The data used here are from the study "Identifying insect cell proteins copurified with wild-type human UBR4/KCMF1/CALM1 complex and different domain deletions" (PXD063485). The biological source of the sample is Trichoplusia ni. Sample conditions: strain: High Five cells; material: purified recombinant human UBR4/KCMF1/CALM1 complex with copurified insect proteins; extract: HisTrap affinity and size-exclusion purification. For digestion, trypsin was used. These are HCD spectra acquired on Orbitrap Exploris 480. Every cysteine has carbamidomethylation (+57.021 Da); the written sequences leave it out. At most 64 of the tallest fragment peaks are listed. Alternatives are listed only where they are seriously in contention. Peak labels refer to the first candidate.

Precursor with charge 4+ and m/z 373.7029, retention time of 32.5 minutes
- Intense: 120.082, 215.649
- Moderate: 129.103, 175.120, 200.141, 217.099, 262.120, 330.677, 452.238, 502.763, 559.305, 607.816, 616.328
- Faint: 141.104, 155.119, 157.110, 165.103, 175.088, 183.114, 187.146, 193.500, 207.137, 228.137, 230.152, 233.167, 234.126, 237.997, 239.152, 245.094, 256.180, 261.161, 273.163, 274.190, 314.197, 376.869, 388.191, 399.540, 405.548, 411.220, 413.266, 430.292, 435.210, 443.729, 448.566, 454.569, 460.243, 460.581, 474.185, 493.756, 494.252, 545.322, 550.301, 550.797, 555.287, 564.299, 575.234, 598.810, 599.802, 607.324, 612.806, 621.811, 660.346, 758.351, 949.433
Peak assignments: F immonium 120.082 | y1-H2O 157.110 | y1 175.120 | int. NL-CO 200.141 | y3-NH3²⁺ 207.137 | y3²⁺ 215.649 | int. NL 228.137 | int. TK 230.152 | a2 233.167 | int. FN-CO 234.126 | int. VR 256.180 | b2 261.161 | int. FN 262.120 | y4²⁺ 273.163 | y2-NH3 314.197 | y5²⁺ 330.677 | y6²⁺ 388.191 | y10³⁺ 411.220 | y3-NH3 413.266 | y3 430.292 | y7-NH3²⁺ 443.729 | y7²⁺ 452.238 | y11³⁺ 460.243 | y11³⁺ iso1 460.581 | int. KDDD 474.185 | y8-H2O²⁺ 493.756 | y8-NH3²⁺ 494.252 | y8²⁺ 502.763 | y4 545.322 | y9-H2O²⁺ 550.301 | y9-NH3²⁺ 550.797 | y9²⁺ 559.305 | y10-H2O²⁺ 607.324 | y10-NH3²⁺ 607.816 | y10²⁺ 616.328 | y5 660.346 | y6-NH3 758.351
Potential peptides:
- LFNLTKDDDVRR	0.99
Mods: none | Formula: C64H106N20O21 | Calculated mass: 1490.7841 Da | Share of listed intensity explained: 82% | Protein match: 40S ribosomal protein S6 (LOC113503306, A0A7E5WJQ8) | Protein positions: 144-155 | Taxon: Trichoplusia ni | Precursor neutral mass: 1490.782 Da